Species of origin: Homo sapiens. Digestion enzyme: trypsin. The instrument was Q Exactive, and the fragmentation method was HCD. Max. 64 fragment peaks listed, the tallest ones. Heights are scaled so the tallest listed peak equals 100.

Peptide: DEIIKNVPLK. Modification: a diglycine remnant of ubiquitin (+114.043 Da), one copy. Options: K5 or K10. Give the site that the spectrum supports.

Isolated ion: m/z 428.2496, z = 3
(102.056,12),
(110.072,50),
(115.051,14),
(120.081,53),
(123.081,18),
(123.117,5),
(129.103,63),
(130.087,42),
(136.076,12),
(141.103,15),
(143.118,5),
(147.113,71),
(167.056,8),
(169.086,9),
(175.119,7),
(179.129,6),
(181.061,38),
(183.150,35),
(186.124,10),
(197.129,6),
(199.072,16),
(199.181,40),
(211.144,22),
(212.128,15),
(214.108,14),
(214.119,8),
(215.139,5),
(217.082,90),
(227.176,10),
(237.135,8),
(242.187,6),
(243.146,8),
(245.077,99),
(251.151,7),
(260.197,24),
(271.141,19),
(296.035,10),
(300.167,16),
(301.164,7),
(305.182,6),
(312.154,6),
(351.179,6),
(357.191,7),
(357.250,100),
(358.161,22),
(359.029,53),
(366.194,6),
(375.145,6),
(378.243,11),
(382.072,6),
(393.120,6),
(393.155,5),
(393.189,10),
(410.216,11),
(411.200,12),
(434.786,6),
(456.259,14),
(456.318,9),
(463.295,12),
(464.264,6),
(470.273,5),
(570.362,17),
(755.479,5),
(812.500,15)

The site that agrees with y1 at 147.113, y2 at 260.197 and y3 at 357.250 is K5 and not K10. The modification is located at K5, i.e. DEIIK(gg)NVPLK.

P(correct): 0.99
Peak identities:
Imm-E: 102.056
y1-H2O: 129.103
y1-NH3: 130.087
y1: 147.113
y3++: 179.129
internal-PL-CO: 183.150
internal-NV-CO: 186.124
internal-VP: 197.129
internal-II-CO: 199.181
internal-PL: 211.144
internal-NV: 214.119
a2: 217.082
internal-II: 227.176
y2-H2O: 242.187
b2: 245.077
y2: 260.197
internal-K(gg)N: 357.191
y3: 357.250
b3: 358.161
internal-K(gg)NV: 456.259
y4: 456.318
y7++: 463.295
internal-IK(gg)N: 470.273
y5: 570.362
y6: 812.500